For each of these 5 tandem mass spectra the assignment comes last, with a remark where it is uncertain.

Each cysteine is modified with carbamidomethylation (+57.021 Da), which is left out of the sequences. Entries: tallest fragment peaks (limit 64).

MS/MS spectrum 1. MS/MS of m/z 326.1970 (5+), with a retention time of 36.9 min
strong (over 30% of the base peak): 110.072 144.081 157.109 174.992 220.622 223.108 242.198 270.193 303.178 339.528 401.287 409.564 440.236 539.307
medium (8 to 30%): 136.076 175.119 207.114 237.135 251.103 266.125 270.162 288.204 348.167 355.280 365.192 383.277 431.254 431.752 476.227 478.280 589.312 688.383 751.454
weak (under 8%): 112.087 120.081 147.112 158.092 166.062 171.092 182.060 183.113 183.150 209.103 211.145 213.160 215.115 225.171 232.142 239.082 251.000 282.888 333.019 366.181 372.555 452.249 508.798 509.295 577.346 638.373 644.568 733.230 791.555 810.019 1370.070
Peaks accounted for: 110.072 [imm. H], 112.087 [imm. R-NH3], 157.109 [y1-H2O], 158.092 [y1-NH3], 175.119 [y1], 209.103 [int HA], 213.160 [int LV], 215.115 [y2-NH3], 220.622 [y4++], 232.142 [y2], 237.135 [int VH], 242.198 [a2], 266.125 [int HQ], 270.193 [b2], 303.178 [y3], 339.528 [y9+++], 348.167 [int EVH-H2O], 355.280 [a3], 365.192 [int VHQ], 366.181 [int EVH], 372.555 [y10+++], 383.277 [b3], 431.752 [y8-NH3++], 440.236 [y4], 478.280 [int VHQL], 508.798 [y9++], 509.295 [y9++ 13C], 539.307 [y5], 638.373 [y6], 751.454 [y7]
Top hit: RLLEVHQLVVHAGR
Assignment confidence: firm, 99%
Alternatives: none in contention
Intensity explained: 60%
Backbone bonds with an ion: 11 of 13
Species: Homo sapiens
Order not shown by the fragments: R1-L2, H6-Q7

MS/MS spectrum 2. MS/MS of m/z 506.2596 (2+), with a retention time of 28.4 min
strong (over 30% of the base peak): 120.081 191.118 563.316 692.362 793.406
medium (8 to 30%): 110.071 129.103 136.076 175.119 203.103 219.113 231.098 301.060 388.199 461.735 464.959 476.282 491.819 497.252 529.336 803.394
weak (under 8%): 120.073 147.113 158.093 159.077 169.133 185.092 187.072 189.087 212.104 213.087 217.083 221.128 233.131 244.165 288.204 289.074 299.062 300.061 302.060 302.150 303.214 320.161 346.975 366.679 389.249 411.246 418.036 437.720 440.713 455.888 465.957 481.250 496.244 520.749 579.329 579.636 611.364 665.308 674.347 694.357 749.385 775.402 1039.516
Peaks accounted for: 120.081 [imm. F], 158.093 [y1-NH3], 175.119 [y1], 189.087 [int ST], 191.118 [a2], 203.103 [int TQ[+0.9840]-CO], 213.087 [int TQ[+0.9840]-H2O], 217.083 [int Q[+0.9840]S], 219.113 [b2], 231.098 [int TQ[+0.9840]], 288.204 [y2], 302.150 [b3-H2O], 320.161 [b3], 388.199 [y7-H2O++], 389.249 [y3], 461.735 [y8-H2O++], 476.282 [y4], 497.252 [precursor-H2O++], 563.316 [y5], 674.347 [y6-H2O], 692.362 [y6], 775.402 [y7-H2O], 793.406 [y7]
Top hit: AFTQ[+0.9840]SSTLR
Assignment confidence: firm, 99%
Alternatives: none in contention
Intensity explained: 71%
Backbone bonds with an ion: 7 of 8
Species: Homo sapiens
Order not shown by the fragments: A1-F2

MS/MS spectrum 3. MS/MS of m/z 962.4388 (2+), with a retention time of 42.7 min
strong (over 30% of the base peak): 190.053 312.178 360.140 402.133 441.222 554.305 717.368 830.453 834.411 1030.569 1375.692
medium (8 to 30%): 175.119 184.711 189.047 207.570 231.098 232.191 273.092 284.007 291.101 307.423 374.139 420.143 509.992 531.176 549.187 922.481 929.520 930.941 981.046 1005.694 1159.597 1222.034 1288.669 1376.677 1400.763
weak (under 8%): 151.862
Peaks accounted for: 175.119 [y1], 190.053 [b1], 231.098 [int TE], 273.092 [b2-H2O], 291.101 [b2], 312.178 [y2], 360.140 [int TEE], 402.133 [b3-H2O], 420.143 [b3], 441.222 [y3], 531.176 [b4-H2O], 549.187 [b4], 554.305 [y4], 717.368 [y5], 830.453 [y6], 929.520 [y7], 1030.569 [y8], 1375.692 [y11]
Top hit: [+42.0106]-M[+15.9949]TEESEETVLYIEHR
Assignment confidence: firm, 99%
Alternatives: none in contention
Intensity explained: 73%
Backbone bonds with an ion: 12 of 14
Species: Homo sapiens
Order not shown by the fragments: S5-E7

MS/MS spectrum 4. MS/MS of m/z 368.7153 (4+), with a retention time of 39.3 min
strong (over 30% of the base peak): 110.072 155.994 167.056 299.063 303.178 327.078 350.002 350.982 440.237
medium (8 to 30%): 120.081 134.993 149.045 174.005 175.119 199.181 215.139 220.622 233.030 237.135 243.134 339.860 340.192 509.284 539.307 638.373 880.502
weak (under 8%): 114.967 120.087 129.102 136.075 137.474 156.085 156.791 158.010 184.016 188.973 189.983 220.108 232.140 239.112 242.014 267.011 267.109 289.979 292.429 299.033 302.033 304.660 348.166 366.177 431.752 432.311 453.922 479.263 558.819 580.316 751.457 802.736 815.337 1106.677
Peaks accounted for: 110.072 [imm. H], 175.119 [y1], 199.181 [a2], 220.622 [y4++], 232.140 [y2], 303.178 [y3], 339.860 [y9+++], 340.192 [y9+++ 13C], 348.166 [int EVH-H2O], 366.177 [int EVH], 440.237 [y4], 479.263 [int LEVH], 509.284 [y9++], 539.307 [y5], 558.819 [y10++], 638.373 [y6], 751.457 [y7], 880.502 [y8]
Top hit: LLEVHQ[+0.9840]LVVHAGR
Assignment confidence: firm, 99%
Alternatives: none in contention
Intensity explained: 34%
Backbone bonds with an ion: 10 of 12
Species: Homo sapiens
Order not shown by the fragments: L1-E3

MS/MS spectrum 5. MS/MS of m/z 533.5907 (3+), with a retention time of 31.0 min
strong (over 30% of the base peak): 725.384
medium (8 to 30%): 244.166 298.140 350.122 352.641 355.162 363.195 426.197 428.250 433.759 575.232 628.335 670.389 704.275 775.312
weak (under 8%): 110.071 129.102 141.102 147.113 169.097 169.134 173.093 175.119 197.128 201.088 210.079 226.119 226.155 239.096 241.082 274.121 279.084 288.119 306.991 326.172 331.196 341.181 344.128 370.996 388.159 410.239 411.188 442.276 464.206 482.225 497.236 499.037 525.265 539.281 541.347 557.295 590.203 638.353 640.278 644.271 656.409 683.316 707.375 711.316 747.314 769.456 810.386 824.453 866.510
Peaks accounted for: 129.102 [y1-H2O], 141.102 [int AP-CO], 147.113 [y1], 169.097 [int AP], 169.134 [int VP-CO], 173.093 [int EA-CO], 197.128 [int VP], 201.088 [int EA], 226.119 [int PQ], 226.155 [y2-H2O], 244.166 [y2], 279.084 [b2], 298.140 [int PAE], 331.196 [y3], 350.122 [b3], 355.162 [int PQE], 363.195 [y7++], 410.239 [y4-H2O], 411.188 [int EPSP], 426.197 [int APQE], 428.250 [y4], 482.225 [int PAEPS], 525.265 [int PQEAV], 539.281 [y5-H2O], 557.295 [y5], 575.232 [b5], 628.335 [y6], 640.278 [b6-CH4SO], 704.275 [b6], 707.375 [y7-H2O], 711.316 [b7-CH4SO], 725.384 [y7], 747.314 [a7], 775.312 [b7], 810.386 [b8-CH4SO], 824.453 [y8]
Top hit: M[+15.9949]MAPQEAVPAEPSPK
Assignment confidence: fair, 65%
Alternatives: MM[+15.9949]APQEAVPAEPSPK (speculative, 30%)
Species: Homo sapiens

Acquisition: The sample analysed here came from Homo sapiens. Digested with trypsin. How were the ions fragmented? By HCD.